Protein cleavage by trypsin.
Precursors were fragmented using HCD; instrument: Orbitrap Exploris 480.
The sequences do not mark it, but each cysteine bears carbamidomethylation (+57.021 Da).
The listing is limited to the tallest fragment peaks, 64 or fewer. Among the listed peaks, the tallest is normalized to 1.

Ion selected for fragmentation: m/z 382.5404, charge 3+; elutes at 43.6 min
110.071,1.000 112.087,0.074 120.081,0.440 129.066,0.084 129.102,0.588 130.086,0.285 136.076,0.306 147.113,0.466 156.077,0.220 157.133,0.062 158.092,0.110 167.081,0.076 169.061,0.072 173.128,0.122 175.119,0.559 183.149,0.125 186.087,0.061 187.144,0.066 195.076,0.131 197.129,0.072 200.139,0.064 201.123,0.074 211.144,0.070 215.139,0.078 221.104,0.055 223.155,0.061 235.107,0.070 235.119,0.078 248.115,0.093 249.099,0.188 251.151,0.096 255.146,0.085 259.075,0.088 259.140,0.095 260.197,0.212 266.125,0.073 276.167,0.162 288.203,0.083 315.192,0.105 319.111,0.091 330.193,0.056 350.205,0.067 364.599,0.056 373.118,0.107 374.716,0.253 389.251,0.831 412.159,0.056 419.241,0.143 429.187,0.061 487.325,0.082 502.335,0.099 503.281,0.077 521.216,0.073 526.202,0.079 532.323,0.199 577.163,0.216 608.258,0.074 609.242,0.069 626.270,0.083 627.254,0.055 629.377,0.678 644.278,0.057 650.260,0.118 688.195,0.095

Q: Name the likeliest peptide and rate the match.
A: QHYNTILTR
Confidence: confident, 99%

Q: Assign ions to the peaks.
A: 110.071 [Imm-H], 112.087 [Imm-R-NH3], 136.076 [Imm-Y], 158.092 [y1-NH3], 175.119 [y1], 248.115 [b2-H2O], 249.099 [b2-NH3], 259.140 [y2-NH3], 266.125 [b2], 276.167 [y2], 389.251 [y3], 412.159 [b3-NH3], 429.187 [b3], 502.335 [y4], 526.202 [b4-NH3], 626.270 [b5-H2O], 627.254 [b5-NH3], 644.278 [b5]

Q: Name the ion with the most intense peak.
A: The peak at m/z 110.071 is the ion Imm-H, which here means the immonium ion of histidine.

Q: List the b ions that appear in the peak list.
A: b2, b3 and b5.